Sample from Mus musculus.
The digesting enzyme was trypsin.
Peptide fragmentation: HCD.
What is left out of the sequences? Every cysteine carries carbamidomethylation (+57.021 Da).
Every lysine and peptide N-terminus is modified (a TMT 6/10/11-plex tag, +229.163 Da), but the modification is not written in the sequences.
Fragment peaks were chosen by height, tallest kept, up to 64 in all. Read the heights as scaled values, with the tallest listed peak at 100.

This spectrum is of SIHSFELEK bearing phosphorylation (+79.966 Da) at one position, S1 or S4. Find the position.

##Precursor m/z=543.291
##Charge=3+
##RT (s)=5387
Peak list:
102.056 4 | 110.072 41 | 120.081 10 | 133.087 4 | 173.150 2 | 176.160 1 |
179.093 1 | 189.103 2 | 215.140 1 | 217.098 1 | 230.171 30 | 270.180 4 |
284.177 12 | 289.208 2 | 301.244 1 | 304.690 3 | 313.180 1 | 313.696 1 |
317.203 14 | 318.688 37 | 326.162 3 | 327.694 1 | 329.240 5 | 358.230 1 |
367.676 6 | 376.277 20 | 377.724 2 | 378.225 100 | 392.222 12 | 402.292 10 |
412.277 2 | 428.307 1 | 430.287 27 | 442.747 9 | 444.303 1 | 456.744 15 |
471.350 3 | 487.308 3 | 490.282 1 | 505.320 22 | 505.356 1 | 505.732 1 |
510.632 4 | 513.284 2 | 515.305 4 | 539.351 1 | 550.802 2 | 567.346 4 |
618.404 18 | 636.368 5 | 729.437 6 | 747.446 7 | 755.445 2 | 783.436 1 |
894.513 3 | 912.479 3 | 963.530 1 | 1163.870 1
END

The location is S4: SIHS(ph)FELEK. The ion evidence from b3++ at 284.177, b1 at 317.203 and b2 at 430.287 matches a modified S4 and not a modification on S1.

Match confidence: confident
Ion assignments: immonium E 102.056; immonium H 110.072; immonium F 120.081; cleaved tag 230.171; b3++ 284.177; a1 289.208; b1 317.203; b4-H3PO4++ 318.688; b4++ 367.676; y1 376.277; b5-H3PO4++ 392.222; a2 402.292; b2-H2O 412.277; b2 430.287; b6-H3PO4++ 456.744; y2-H2O 487.308; y2 505.320; b6++ 505.732; prec-H3PO4+++ 510.632; b7-H3PO4++ 513.284; a3 539.351; y7-H3PO4++ 550.802; b3 567.346; y3 618.404; b4-H3PO4 636.368; y4-H2O 729.437; y4 747.446; b5-H3PO4 783.436; y5 894.513; b6-H3PO4 912.479; y6-H3PO4 963.530